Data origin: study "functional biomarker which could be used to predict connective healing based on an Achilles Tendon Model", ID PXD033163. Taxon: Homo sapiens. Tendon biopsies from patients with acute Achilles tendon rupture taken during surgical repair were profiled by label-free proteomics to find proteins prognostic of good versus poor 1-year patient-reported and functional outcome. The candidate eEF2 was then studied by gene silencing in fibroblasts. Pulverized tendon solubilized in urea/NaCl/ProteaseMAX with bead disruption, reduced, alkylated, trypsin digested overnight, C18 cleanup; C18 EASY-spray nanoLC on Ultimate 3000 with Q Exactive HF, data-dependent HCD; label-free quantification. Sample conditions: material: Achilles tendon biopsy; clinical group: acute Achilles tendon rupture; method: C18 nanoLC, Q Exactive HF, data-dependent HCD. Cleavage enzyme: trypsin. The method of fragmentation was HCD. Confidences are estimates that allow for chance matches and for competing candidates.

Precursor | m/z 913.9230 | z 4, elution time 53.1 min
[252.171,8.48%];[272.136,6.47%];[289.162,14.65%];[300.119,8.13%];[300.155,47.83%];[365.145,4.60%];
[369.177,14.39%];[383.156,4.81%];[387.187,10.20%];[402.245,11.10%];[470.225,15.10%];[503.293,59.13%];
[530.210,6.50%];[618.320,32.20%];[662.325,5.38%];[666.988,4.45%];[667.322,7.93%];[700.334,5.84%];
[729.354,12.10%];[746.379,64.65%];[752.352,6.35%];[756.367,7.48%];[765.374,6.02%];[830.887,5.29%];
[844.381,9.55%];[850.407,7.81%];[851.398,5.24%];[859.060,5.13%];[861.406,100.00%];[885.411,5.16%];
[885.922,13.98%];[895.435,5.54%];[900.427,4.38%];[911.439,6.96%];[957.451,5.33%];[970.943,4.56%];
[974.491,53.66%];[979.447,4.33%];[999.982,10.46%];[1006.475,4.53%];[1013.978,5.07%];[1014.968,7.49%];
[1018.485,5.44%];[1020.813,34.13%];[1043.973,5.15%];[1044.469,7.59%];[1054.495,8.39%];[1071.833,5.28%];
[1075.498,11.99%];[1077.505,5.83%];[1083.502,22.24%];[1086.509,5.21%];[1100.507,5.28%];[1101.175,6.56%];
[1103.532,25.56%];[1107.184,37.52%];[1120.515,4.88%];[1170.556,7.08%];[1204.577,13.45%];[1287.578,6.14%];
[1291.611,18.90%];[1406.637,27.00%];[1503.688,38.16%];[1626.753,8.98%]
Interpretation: not identified
Measured neutral mass: 3651.663 Da